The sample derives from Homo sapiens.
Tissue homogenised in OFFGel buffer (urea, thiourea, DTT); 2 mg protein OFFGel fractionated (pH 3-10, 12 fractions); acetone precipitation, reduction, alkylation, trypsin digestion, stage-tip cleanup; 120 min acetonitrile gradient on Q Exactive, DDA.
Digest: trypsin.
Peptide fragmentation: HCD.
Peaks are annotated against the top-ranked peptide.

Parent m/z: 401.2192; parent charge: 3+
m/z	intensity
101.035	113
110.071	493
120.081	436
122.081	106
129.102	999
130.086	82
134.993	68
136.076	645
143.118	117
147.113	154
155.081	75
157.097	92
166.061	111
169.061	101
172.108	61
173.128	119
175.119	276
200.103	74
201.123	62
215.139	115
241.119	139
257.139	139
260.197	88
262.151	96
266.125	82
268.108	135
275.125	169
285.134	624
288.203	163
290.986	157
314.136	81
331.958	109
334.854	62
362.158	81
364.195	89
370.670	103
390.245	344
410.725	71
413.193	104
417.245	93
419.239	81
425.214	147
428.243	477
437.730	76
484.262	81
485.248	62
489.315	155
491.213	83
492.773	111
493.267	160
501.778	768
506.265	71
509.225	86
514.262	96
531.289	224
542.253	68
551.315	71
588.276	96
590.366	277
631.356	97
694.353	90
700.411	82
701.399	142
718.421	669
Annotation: 147.113 = y(1)+ +K, 390.245 = y(3)+ +SR, 489.315 = y(4)+ +V, 590.366 = y(5)+ +T, 718.421 = y(6)+ +Q, 428.243 = y(7)++ +H, 501.778 = y(8)++ +F, 334.854 = y(8)+++, 551.315 = y(9)++ +V, 101.035 = b(1)+ +[+43.0058]-G, 200.103 = b(2)+ +V, 129.102 = y(1)-H2O+, 130.086 = y(1)-NH3+, 700.411 = y(6)-H2O+, 701.399 = y(6)-NH3+, 419.239 = y(7)-H2O++, 492.773 = y(8)-H2O++, 493.267 = y(8)-NH3++, 172.108 = a(2)+, 173.128 = int(TV-CO), 201.123 = int(TV), 257.139 = int(FH-CO), 266.125 = int(HQ), 285.134 = int(FH), 413.193 = int(FHQ), 110.071 = imm H, 120.081 = imm F
Proposed peptide: [+43.0058]-GVFHQTVSRK, 0.99
PTMs: carbamylation on the N-terminus
Elemental formula: C52H84N18O15
Theoretical neutral mass: 1200.6364 Da
Precursor error: -0.5 ppm
Bond coverage: 8 of 9
Organism: Homo sapiens
Stretches of unproven order: S8-R9